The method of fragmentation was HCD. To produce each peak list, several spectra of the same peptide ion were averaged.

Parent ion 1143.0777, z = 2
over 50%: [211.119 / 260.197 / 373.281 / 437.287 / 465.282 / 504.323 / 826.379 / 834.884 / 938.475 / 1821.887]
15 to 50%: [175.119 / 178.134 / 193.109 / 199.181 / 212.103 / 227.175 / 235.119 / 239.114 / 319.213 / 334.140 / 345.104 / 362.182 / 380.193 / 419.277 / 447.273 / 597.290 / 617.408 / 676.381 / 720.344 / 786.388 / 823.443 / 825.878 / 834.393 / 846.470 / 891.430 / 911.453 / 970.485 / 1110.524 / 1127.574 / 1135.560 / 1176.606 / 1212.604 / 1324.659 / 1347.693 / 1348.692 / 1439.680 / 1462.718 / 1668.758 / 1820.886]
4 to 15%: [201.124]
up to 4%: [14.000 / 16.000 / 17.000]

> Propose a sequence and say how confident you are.
IITHPNFN[Deamidated]GN[Deamidated]TLDNDIMLIK
Conf.: firm
Could also be: none

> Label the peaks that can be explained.
260.20,y2
373.28,y3
504.32,y4
617.41,y5
846.47,y7
1347.69,y12
1462.72,y13
1820.89,y16
227.18,b2
465.28,b4
676.38,b6
823.44,b7
938.48,b8
1110.52,b10
1324.66,b12
1439.68,b13
720.34,b13++
1668.76,b15
834.88,b15++
891.43,b16++
970.49,y17-H2O++
447.27,b4-H2O
597.29,b11-H2O++
825.88,b15-H2O++
826.38,b15-NH3++
199.18,a2
437.29,a4
211.12,int TH-CO
212.10,int PN
235.12,int HP
239.11,int TH
345.10,int DND
1348.69,y12 isotope
1821.89,y16 isotope

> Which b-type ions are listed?
b2, b4, b6, b7, b8, b10, b12, b13, b15 and b16.

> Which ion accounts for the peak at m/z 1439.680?
It is b13 at m/z 1439.680: the first 13 residues (IITHPNFNGNTLD), charge 1+.

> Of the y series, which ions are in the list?
y2, y3, y4, y5, y7, y12, y13 and y16.